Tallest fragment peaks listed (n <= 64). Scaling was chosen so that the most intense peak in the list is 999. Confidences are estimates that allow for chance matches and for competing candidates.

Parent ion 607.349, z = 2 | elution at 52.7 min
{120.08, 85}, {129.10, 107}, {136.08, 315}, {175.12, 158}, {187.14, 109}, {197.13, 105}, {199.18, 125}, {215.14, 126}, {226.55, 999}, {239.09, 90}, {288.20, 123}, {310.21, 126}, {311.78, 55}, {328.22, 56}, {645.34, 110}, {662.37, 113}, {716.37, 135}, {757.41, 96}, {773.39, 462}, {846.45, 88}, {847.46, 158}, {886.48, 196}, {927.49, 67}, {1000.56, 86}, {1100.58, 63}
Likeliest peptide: ITLLGAGQEVGR (0.99)
Chemical formula: C52H92N16O17; Calculated mass: 1212.6826 Da; Cleavages seen: 6 of 11; Precursor neutral mass: 1212.683 Da
Identified fragments: [(175.12, "y1"), (645.34, "y6"), (716.37, "y7"), (773.39, "y8"), (886.48, "y9"), (215.14, "b2"), (328.22, "b3"), (197.13, "b2-H2O"), (310.21, "b3-H2O"), (187.14, "a2")]

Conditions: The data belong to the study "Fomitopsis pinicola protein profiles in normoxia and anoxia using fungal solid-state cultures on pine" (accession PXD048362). organism=Fomitopsis pinicola. The peptides come from proteins digested with trypsin. The instrument was Orbitrap Exploris 480.